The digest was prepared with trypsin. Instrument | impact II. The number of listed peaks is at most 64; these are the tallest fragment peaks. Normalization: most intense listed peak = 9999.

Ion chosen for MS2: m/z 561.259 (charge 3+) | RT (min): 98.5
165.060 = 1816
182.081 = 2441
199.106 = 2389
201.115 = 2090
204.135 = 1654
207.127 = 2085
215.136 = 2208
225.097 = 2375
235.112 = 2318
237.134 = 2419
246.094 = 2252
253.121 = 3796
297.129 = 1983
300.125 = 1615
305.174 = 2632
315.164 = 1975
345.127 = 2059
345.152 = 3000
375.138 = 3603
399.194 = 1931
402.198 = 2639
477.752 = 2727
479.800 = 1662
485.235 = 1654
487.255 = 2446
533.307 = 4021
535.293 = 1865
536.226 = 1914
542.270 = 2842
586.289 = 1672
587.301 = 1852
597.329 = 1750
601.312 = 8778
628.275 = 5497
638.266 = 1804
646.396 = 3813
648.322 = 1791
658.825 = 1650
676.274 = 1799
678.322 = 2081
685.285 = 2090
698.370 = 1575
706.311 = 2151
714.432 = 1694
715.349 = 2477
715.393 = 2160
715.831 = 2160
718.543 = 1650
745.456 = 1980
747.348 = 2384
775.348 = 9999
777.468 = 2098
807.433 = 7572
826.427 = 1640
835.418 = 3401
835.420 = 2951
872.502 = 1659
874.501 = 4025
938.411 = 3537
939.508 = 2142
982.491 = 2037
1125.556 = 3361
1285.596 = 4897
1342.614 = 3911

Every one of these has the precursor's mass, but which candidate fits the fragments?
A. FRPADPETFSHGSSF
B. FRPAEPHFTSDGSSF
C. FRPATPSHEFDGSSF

The answer is B. Matched ions (b and y): 5 for A, 9 for B and 4 for C.

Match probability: 0.99
Fragment annotation: b5 (601.312); b11 (1285.596); b12 (1342.614); y2 (253.121); b7 (835.420); b9++ (542.270); y2-H2O (235.112); b13-H2O++ (706.311); b3++ (201.115); b8 (982.491); b6 (698.370)